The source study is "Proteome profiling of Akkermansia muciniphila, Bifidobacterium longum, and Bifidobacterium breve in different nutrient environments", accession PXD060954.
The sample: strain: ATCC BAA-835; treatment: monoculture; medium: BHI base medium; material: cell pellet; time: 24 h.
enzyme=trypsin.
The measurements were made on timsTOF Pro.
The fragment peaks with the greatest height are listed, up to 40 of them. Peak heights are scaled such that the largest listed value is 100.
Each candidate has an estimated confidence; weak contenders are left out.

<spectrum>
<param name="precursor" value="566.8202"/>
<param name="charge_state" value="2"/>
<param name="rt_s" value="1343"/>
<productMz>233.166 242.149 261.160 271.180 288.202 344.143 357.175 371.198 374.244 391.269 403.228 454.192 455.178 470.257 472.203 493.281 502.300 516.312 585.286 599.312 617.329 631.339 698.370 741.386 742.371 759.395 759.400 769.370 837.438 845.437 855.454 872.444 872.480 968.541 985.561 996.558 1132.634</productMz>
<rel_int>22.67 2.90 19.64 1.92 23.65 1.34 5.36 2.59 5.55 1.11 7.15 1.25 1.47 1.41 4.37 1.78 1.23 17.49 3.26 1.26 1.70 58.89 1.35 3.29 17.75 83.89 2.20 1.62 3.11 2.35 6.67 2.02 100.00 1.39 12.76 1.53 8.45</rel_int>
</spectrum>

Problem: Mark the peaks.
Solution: 872.480 y7 | 631.339 y5 | 288.202 y2 | 233.166 a2 | 261.160 b2 | 742.371 y6-NH3 | 516.312 y4 | 985.561 y8 | 1132.634 prec | 403.228 y3 | 855.454 y7-NH3 | 374.244 b3 | 357.175 int LQD | 472.203 int QDLD | 741.386 y6-H2O | 242.149 int LQ | 371.198 y6-H2O++ | 845.437 b7 | 759.400 y6 | 493.281 y8++ | 617.329 b5 | 470.257 int LLQD | 968.541 y8-NH3 | 344.143 int DLD | 599.312 b5-H2O | 502.300 b4

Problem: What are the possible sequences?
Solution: FLLQDLDIR [very high]

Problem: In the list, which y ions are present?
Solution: y2, y3, y4, y5, y6, y7 and y8.

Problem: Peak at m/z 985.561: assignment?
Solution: m/z 985.561 is identified as y8, representing the last 8 residues (LLQDLDIR), charge 1+.

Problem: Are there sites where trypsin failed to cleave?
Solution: The peptide contains none.